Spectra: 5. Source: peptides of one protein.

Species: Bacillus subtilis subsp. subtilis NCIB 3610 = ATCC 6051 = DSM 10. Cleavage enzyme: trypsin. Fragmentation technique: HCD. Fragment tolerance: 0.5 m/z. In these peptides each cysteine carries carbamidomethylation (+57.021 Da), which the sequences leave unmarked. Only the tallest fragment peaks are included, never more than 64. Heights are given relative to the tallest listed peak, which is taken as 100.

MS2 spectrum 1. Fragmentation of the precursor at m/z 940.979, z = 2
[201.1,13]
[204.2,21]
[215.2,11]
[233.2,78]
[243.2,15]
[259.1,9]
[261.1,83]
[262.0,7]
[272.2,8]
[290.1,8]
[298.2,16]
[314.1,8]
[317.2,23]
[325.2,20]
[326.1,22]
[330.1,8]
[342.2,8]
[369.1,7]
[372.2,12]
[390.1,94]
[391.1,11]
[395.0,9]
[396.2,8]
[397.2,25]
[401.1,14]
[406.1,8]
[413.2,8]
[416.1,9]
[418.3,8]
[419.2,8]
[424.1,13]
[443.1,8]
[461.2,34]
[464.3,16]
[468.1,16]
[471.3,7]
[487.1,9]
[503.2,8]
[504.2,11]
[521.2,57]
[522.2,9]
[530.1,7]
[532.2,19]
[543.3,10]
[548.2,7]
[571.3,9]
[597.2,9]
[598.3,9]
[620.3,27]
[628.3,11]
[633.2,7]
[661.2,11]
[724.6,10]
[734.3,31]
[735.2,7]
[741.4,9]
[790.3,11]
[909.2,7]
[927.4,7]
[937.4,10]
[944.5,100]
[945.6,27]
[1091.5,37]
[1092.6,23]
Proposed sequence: M(+15.99)LEAAEEFPINVGFLGK, probability 0.99
Annotation: y2 204.2, a2 233.2, b2 261.1, y3 317.2, b3-H2O 372.2, b3 390.1, b3 isotope 391.1, b4-H2O 443.1, b4 461.2, y4 464.3, y5-H2O 503.2, a5 or y5-NH3 504.2, y5 521.2, y5 isotope 522.2, b5 532.2, y6 620.3, a6 633.2, b6 661.2, y7 734.3, y7 isotope 735.2, b7 790.3, y9-NH3 927.4, b8 937.4, y9 944.5, y9 isotope 945.6, y10 1091.5, y10 isotope 1092.6

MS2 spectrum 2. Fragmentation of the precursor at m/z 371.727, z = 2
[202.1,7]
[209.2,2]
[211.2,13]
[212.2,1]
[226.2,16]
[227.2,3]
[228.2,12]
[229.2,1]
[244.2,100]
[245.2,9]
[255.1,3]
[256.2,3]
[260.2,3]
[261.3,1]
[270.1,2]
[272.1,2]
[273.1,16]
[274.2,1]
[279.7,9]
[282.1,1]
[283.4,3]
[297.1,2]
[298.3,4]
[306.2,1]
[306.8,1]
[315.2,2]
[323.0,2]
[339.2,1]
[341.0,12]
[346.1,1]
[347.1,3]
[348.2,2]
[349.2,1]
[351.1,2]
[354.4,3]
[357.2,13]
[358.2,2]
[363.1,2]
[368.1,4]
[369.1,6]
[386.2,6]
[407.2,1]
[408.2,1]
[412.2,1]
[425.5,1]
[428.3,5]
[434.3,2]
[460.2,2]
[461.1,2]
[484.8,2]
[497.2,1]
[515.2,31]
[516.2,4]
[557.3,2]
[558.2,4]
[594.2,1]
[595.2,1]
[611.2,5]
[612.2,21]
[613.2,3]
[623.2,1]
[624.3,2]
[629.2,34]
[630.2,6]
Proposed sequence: LNSALPK, probability 0.99
Annotation: b2-NH3 211.2, b2 228.2, y2 244.2, b3-H2O 297.1, b3 315.2, y3 357.2, y3 isotope 358.2, b4-H2O 368.1, b4-NH3 369.1, b4 386.2, y4 428.3, y5 515.2, y5 isotope 516.2, y6 629.2, y6 isotope 630.2

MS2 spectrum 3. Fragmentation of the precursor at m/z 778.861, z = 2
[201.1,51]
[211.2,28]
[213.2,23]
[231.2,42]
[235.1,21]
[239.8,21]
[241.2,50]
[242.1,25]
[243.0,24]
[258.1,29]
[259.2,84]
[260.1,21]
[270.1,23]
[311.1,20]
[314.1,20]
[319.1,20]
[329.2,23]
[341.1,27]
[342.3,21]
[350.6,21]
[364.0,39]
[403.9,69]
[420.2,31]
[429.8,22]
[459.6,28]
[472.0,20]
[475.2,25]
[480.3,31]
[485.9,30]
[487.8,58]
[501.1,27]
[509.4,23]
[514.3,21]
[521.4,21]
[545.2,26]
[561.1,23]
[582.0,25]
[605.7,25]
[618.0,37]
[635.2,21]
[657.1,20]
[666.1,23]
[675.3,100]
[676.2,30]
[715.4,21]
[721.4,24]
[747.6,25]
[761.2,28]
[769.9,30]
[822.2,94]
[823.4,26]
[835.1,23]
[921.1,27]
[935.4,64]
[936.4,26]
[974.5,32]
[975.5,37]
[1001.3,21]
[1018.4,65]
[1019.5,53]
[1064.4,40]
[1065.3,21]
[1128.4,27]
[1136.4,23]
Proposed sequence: EEYAELFGPTTGDK, probability 0.99
Annotation: a2 231.2, b2 259.2, y3 319.1, b3-H2O 403.9, y4 420.2, b4-H2O 475.2, y6 618.0, y7 675.3, y7 isotope 676.2, precursor-H2O++ 769.9, y8 822.2, y8 isotope 823.4, y9 935.4, y9 isotope 936.4, b9-H2O 1018.4, b9-H2O isotope 1019.5, y10 1064.4, y10 isotope 1065.3

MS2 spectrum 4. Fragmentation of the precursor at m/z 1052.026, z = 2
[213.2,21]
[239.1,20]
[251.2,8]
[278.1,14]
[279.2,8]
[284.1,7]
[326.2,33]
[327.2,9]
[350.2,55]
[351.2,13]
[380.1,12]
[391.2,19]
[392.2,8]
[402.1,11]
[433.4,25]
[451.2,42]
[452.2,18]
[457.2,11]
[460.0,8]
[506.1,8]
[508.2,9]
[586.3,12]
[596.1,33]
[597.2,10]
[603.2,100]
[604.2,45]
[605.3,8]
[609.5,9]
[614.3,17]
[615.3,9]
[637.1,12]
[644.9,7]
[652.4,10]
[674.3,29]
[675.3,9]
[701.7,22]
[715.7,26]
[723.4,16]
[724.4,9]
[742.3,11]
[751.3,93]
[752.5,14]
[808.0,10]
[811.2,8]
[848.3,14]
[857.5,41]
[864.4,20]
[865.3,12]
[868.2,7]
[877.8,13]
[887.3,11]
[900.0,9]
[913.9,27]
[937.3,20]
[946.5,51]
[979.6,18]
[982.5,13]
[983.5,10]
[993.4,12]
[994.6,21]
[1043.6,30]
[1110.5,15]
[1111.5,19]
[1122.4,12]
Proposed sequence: VIHTYHIEGAGGGHAPDIMK, probability 0.99
Annotation: b2 213.2, y2 278.1, b3 350.2, b3 isotope 351.2, y3 391.2, b4 451.2, a5 or y5-NH3 586.3, y5 603.2, y5 isotope 604.2, b5 614.3, b5 isotope 615.3, y6 674.3, y6 isotope 675.3, a6 723.4, b6 751.3, y7 811.2, b7 864.4, b7 isotope 865.3, y10 982.5, y10 isotope 983.5, b8 993.4, y12 1110.5

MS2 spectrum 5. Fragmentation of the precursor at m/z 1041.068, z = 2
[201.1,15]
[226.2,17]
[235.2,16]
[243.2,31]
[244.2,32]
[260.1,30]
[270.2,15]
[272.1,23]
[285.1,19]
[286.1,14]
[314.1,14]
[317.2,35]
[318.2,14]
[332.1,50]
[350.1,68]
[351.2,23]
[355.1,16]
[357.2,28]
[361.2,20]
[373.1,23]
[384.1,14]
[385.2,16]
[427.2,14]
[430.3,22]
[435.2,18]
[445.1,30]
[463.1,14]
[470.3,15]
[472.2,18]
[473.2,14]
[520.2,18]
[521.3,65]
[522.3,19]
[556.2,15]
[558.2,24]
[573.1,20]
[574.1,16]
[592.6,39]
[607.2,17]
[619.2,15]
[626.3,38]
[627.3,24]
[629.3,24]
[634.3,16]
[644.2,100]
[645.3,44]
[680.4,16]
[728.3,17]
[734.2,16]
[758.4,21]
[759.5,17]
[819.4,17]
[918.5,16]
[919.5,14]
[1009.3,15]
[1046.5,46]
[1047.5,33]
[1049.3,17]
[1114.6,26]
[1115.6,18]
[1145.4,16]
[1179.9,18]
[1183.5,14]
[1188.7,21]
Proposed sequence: GNASDKAPLIEQVEAGAIGLK, probability 0.99
Annotation: b3 or y2-NH3 243.2, y2 260.1, y3 317.2, y4 430.3, b5 445.1, b6-NH3 556.2, y6 558.2, b6 573.1, b7-H2O 626.3, y7 629.3, b7 644.2, b7 isotope 645.3, y8 758.4, y11 1114.6, y11 isotope 1115.6

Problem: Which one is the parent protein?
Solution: Urease subunit alpha (ureC, P77837).

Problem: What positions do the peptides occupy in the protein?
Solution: EEYAELFGPTTGDK (6-19), MLEAAEEFPINVGFLGK (183-199), GNASDKAPLIEQVEAGAIGLK (200-220), VIHTYHIEGAGGGHAPDIMK (270-289), LNSALPK (529-535).

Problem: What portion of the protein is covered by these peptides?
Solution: Sequence coverage: 79/569 residues, 14%.